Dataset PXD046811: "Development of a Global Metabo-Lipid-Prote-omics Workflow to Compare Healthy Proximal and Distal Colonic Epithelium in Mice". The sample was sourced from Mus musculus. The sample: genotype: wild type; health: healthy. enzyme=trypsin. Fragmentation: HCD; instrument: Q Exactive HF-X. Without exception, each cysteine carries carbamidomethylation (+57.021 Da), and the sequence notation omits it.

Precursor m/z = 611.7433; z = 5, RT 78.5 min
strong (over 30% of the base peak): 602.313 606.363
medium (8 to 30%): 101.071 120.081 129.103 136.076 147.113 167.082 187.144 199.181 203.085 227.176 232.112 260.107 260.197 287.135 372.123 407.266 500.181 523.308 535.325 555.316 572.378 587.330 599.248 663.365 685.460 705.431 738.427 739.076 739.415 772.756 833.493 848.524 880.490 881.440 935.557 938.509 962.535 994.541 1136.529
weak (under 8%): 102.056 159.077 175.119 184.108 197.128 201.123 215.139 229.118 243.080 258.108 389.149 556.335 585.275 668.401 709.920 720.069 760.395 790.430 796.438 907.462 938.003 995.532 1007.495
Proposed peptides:
  LLEAQIATGGIIDPVHSHRVPVDVAYKR, 90%
Molecular formula: C137H224N40O39
Bond coverage: 10 of 27
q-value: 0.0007
Taxon: Mus musculus
Observed mass: 3053.680 Da
Residues whose order the peaks leave open: E3-Q5, G10-I11, P14-K27
Annotated peaks: [(175.119, "y1+"), (880.490, "y15++"), (587.330, "y15+++"), (938.003, "y16++"), (994.541, "y17++"), (663.365, "y17+++"), (720.069, "y19+++"), (739.076, "y20+++"), (772.756, "y21+++"), (796.438, "y22+++"), (227.176, "b2+"), (555.316, "b5+"), (668.401, "b6+"), (199.181, "a2+"), (287.135, "int. ATGG"), (101.071, "immonium Q"), (102.056, "immonium E"), (136.076, "immonium Y"), (739.415, "y20+++ M+1"), (938.509, "y16++ M+1")]
Probable co-eluting peptide: QMEQVAQFLK (2+, m/z 611.32): y1+ 147.113, b2+ 260.107, y2+ 260.197, b3+ 389.149, y3+ 407.266, y4+ 535.325, y5+ 606.363, y6+ 705.431, y7+ 833.493, y8+ 962.535